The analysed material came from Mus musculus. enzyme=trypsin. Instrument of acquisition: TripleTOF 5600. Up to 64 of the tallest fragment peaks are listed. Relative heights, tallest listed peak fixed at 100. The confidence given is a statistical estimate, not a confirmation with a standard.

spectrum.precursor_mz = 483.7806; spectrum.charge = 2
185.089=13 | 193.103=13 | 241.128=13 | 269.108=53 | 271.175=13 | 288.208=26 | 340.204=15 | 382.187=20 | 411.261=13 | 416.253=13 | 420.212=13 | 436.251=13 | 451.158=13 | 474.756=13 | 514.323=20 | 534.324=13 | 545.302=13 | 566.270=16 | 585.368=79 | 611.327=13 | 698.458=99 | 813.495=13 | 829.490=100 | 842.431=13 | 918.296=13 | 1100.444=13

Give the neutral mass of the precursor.
A neutral mass of 965.547 Da follows from (m/z − 1.00728) × 2.

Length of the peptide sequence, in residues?
Number of residues: 8.

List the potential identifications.
* HMLPTVLR: 99%

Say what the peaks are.
b2 at 269.108, y2-NH3 at 271.175, y2 at 288.208, b3 at 382.187, LPTV internal at 411.261, y5 at 585.368, y6 at 698.458, y7 at 829.490

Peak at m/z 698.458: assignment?
The identity of the m/z 698.458 peak is y6: the last 6 residues (LPTVLR), charge 1+.

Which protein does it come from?
Serine/threonine-protein phosphatase 2A 65 kDa regulatory subunit A alpha isoform (Ppp2r1a, Q76MZ3), residues 520 to 527.

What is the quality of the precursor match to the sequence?
The calculated m/z is 483.7813, so the error is -1.5 ppm.